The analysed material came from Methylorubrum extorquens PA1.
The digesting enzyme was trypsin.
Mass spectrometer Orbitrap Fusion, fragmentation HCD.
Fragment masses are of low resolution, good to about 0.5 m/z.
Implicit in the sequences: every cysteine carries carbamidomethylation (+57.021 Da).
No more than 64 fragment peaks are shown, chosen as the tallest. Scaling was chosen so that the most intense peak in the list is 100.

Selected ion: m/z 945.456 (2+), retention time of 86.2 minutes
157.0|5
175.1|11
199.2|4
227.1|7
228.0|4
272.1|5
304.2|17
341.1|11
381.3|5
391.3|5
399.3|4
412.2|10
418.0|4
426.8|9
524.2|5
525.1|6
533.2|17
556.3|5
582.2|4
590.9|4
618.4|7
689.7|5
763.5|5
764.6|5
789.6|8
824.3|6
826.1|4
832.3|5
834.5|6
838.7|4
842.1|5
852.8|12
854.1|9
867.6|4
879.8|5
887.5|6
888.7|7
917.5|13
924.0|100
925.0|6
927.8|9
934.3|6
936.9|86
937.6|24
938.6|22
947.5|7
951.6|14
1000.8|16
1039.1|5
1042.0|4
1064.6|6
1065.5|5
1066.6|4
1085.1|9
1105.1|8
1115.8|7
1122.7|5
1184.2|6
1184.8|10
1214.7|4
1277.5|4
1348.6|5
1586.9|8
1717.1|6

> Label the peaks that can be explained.
936.9 = precursor-18^2, 937.6 = b9-17, 533.2 = y8^2, 304.2 = y2, 175.1 = y1, 341.1 = b3, 412.2 = b4, 1586.9 = b14, 888.7 = y15^2, 1348.6 = y11-17, 157.0 = y1-18, 1277.5 = y10-17

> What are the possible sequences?
[Carbamyl]-ALLAIANDESREMEER (0.85)

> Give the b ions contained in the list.
b3, b4 and b14.